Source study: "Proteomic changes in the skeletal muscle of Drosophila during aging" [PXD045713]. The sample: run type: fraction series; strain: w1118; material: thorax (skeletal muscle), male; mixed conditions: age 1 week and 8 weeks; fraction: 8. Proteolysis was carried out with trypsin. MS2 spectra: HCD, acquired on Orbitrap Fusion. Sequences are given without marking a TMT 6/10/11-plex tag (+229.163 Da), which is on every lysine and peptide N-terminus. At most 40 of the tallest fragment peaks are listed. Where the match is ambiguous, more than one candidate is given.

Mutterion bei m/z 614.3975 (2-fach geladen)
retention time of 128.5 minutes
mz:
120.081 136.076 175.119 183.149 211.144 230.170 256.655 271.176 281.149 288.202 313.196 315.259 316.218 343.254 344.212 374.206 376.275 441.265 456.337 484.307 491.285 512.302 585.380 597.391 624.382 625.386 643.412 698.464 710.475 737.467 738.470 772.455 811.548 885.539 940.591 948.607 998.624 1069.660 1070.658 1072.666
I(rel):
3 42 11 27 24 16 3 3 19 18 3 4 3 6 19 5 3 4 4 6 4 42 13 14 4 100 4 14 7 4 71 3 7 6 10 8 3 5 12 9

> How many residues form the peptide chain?
8 amino acid residues.

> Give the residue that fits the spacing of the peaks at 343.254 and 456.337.
The interval measures 113.083 and matches leucine or isoleucine (L/I), residue mass 113.084.

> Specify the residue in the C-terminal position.
R (arginine).

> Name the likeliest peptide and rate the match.
LLELIELR
Match confidence: 0.99
Close rivals: none

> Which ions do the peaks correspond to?
288.202 [y2] | 230.170 [tag ion] | 698.464 [b4] | 585.380 [b3] | 175.119 [y1] | 940.591 [b6] | 811.548 [b5] | 343.254 [b1] | 885.539 [y7] | 643.412 [y5] | 456.337 [b2] | 315.259 [a1] | 271.176 [y2-NH3] | 772.455 [y6]

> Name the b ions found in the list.
b1, b2, b3, b4, b5 and b6.

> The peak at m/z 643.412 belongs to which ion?
The ion y5 accounts for m/z 643.412: the last 5 residues (LIELR), charge 1+.

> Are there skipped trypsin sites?
Missed cleavages: none.